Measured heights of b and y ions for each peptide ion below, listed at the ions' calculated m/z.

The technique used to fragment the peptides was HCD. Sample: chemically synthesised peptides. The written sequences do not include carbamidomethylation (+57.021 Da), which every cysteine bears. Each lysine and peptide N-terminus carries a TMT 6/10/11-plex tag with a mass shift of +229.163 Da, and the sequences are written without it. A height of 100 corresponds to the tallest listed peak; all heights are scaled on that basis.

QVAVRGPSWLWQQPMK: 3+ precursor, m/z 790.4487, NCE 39
302.688/6 (y3 2+) | 358.229/29 (b1) | 376.276/70 (y1) | 392.256/5 (b5 2+) | 420.766/2 (b6 2+) | 457.297/12 (b2) | 507.316/16 (y2) | 512.809/5 (b8 2+) |
528.334/13 (b3) | 604.369/100 (y3) | 605.848/17 (b9 2+) | 627.403/11 (b4) | 662.390/20 (b10 2+) | 732.428/13 (y4) | 755.430/13 (b11 2+) | 783.504/3 (b5) |
819.459/23 (b12 2+) | 860.486/7 (y5) | 883.489/12 (b13 2+) | 921.506/2 (y13 2+) | 957.024/4 (y14 2+) | 1006.559/10 (y15 2+) | 1046.565/7 (y6) | 1210.689/3 (b9) |
1323.773/5 (b10)

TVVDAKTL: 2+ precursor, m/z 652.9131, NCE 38
331.218/47 (b1) | 430.286/42 (b2) | 529.355/26 (b3) | 536.842/22 (b6 2+) | 587.366/15 (b7 2+) | 590.407/13 (y3) | 644.382/100 (b4) | 661.445/68 (y4) |
715.419/16 (b5) | 776.472/25 (y5) | 875.540/22 (y6) | 974.608/19 (y7)

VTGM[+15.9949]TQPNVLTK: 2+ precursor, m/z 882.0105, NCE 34
329.239/80 (b1) | 376.276/66 (y1) | 430.286/34 (b2) | 450.789/3 (y6 2+) | 477.323/63 (y2) | 487.308/22 (b3) | 590.407/49 (y3) | 634.343/11 (b4) |
689.476/12 (y4) | 717.895/1 (y11 2+) | 735.391/9 (b5) | 803.519/7 (y5) | 863.449/31 (b6) | 900.572/100 (y6) | 1028.630/21 (y7) | 1074.545/3 (b8) |
1129.678/9 (y8) | 1173.614/3 (b9) | 1286.698/3 (b10) | 1333.735/3 (y10) | 1387.745/1 (b11) | 1434.782/4 (y11)

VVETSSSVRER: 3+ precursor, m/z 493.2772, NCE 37
175.119/75 (y1) | 230.635/2 (y3 2+) | 280.169/5 (y4 2+) | 304.162/12 (y2) | 323.685/4 (y5 2+) | 329.239/42 (b1) | 367.201/7 (y6 2+) | 410.717/8 (y7 2+) |
428.307/68 (b2) | 460.263/4 (y3) | 461.241/55 (y8 2+) | 525.762/13 (y9 2+) | 557.350/100 (b3) | 575.297/58 (y10 2+) | 587.835/22 (b9 2+) | 646.363/12 (y5) |
652.356/30 (b10 2+) | 658.397/36 (b4) | 733.395/9 (y6) | 745.429/15 (b5) | 820.427/10 (y7) | 832.461/6 (b6) | 919.493/6 (b7) | 921.475/10 (y8) |
1018.562/2 (b8) | 1050.517/10 (y9) | 1149.586/6 (y10)